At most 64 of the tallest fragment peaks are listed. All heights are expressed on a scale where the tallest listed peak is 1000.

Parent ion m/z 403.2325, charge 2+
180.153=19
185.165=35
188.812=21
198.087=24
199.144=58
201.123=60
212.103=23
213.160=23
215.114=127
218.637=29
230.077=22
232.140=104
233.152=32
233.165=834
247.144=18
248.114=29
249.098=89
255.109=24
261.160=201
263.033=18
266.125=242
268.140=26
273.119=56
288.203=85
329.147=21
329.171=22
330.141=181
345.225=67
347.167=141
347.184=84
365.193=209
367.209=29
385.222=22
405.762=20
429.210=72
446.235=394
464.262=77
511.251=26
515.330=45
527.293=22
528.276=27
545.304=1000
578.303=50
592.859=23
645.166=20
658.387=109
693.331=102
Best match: FIVVGDR
Certainty: 98%
Elemental formula: C37H60N10O10; Mass error: +1.3 ppm; Matched intensity: 64%; Bond coverage: 4 of 6; Observed mass: 804.450 Da; Order taken from the database: G5-R7
Fragment matches: 347.167 [y3], 446.235 [y4], 545.304 [y5], 658.387 [y6], 261.160 [b2], 273.119 [y2-NH3], 330.141 [y3-NH3], 429.210 [y4-NH3], 527.293 [y5-H2O], 528.276 [y5-NH3], 233.165 [a2], 185.165 [internal-IV-CO], 199.144 [internal-VV], 213.160 [internal-IV]

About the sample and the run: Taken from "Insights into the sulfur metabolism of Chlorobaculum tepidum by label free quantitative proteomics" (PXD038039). The analysed material came from Chlorobaculum tepidum TLS. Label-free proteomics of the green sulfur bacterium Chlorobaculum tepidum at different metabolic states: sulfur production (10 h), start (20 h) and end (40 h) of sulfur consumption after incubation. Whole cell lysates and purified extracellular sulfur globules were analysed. The sample: material: whole cell lysate; time: 40 hours post incubation. Digest: trypsin. Precursor fragmentation: HCD.